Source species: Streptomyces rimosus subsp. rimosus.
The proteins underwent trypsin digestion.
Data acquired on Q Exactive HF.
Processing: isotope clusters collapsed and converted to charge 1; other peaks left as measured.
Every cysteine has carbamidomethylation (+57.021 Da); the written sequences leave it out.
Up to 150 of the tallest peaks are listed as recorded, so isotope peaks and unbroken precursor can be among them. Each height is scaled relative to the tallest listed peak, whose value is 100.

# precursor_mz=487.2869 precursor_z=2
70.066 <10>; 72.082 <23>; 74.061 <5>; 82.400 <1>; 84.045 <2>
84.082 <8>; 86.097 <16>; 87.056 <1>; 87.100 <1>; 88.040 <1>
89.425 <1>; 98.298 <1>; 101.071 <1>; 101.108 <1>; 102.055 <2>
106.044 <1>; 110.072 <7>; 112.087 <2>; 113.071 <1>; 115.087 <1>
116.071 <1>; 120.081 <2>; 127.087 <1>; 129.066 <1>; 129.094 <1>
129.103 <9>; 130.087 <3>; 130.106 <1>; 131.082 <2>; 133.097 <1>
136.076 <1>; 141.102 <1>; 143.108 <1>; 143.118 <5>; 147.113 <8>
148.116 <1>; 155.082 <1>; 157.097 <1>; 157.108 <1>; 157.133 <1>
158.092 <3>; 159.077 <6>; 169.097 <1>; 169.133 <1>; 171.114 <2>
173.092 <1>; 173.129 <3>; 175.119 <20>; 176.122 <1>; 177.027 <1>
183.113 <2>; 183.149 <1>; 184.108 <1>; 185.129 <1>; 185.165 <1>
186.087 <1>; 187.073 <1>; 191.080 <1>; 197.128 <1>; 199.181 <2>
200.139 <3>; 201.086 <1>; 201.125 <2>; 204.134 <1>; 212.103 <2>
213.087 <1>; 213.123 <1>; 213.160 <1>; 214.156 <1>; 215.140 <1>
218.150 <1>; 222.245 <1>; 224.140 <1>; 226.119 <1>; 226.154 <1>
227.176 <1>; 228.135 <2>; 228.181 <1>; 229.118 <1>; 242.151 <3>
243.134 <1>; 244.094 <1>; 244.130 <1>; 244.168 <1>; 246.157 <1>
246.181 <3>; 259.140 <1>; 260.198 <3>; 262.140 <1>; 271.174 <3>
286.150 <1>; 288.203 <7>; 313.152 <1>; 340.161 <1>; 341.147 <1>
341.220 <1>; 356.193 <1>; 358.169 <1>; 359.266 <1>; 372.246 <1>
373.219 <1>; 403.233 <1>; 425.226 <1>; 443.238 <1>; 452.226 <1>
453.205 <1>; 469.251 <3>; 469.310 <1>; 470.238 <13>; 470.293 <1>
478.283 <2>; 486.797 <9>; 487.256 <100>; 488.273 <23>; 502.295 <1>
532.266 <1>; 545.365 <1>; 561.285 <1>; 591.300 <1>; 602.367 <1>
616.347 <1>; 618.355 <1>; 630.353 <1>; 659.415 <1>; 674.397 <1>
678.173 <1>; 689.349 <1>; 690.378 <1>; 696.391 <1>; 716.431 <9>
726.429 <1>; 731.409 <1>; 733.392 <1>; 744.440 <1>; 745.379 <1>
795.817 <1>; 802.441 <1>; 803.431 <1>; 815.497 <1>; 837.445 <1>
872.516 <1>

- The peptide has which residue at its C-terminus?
  K (lysine).

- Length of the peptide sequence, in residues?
  Peptide length = 10 residues.

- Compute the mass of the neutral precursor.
  It is 972.559 Da, since (m/z − 1.00728) × 2 gives that value.

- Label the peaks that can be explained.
  147.113 → y1
246.181 → y2
359.266 → y3
545.365 → y5
659.415 → y6
716.431 → y7
815.497 → y8
872.516 → y9
159.077 → b2
129.103 → y1-H2O
130.087 → y1-NH3
74.061 → a1
131.082 → a2
478.283 → precursor-H2O²⁺
72.082 → immonium V
84.082 → immonium K-NH3
86.097 → immonium L/I
87.056 → immonium N
101.108 → immonium K
87.100 → immonium L/I isotope
130.106 → y1-H2O isotope
148.116 → y1 isotope

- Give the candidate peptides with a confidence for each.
  TGVGNSVLVK
Estimated confidence: firm, 99%

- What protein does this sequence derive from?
  Enolase (eno1, A0ABY3YS50), residues 337 to 346.

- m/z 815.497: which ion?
  The peak at m/z 815.497 is y8: the last 8 residues (VGNSVLVK), charge 1+.